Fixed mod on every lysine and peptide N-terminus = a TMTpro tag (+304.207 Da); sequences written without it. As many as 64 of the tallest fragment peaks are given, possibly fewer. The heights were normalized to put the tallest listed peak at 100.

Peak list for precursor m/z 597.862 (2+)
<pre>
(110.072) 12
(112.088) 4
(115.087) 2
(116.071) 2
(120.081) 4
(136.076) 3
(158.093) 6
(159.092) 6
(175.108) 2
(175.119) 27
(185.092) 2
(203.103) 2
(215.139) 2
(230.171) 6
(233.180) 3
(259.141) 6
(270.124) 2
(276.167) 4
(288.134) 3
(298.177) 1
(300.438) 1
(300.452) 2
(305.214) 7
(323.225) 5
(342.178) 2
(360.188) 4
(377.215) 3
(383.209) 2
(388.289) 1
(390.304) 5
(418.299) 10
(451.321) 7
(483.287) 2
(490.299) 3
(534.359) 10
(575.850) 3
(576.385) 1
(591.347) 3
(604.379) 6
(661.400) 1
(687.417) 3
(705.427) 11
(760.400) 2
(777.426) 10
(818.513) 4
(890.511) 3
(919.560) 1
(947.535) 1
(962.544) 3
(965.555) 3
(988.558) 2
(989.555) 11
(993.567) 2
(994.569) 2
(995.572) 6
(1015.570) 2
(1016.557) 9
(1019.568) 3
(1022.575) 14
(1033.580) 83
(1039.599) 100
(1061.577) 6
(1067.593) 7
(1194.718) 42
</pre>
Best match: LWTLTTR
Chance of being right: 0.99
Mods: only the fixed ones
Molecular formula: C49[13C]7H92N12[15N]2O14
Backbone bonds with an ion: 6 of 6
From protein: Leucine--tRNA ligase, mitochondrial (LARS2, Q15031)
Residues: 695-701
Species: Homo sapiens
Residues the ladder does not order: none
Assigned peaks:
175.119  y1
276.167  y2
377.215  y3
490.299  y4
591.347  y5
777.426  y6
418.299  b1
604.379  b2
705.427  b3
818.513  b4
919.560  b5
158.093  y1-NH3
259.141  y2-NH3
360.188  y3-NH3
760.400  y6-NH3
687.417  b3-H2O
390.304  a1
576.385  a2
1194.718  p
112.088  Imm-R-NH3
159.092  Imm-W
305.214  cleaved tag

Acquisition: Organism: Homo sapiens. Proteolysis was carried out with trypsin. The experiment used Q Exactive HF-X as its mass spectrometer. The software merged each recognised isotope cluster into one peak at charge 1.